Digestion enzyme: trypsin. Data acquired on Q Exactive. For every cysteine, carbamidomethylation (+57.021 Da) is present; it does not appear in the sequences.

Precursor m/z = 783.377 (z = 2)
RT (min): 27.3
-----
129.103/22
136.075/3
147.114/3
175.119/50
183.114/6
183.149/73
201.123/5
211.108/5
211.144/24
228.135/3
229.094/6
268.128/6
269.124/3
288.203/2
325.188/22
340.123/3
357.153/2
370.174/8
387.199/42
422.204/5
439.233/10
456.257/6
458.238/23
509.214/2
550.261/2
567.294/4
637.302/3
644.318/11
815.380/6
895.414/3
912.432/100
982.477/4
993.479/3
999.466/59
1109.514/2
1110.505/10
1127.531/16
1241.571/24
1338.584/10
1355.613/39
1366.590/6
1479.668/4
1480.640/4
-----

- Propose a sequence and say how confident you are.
  1) PINNQSPGNWAPDR (confidence 99%)

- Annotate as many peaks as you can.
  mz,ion
175.119,y1
183.149,a2
211.144,b2
228.135,int IN
229.094,int NN
269.124,int PGN
325.188,b3
357.153,int NNQ
370.174,y3-NH3
387.199,y3
422.204,b4-NH3
439.233,b4
458.238,y4
550.261,b5-NH3
567.294,b5
637.302,b6-NH3
644.318,y5
815.380,y7
895.414,y8-NH3
912.432,y8
999.466,y9
1109.514,y10-H2O
1110.505,y10-NH3
1127.531,y10
1241.571,y11
1338.584,y12-NH3
1355.613,y12

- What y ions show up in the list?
  y1, y3, y4, y5, y7, y8, y9, y10, y11 and y12.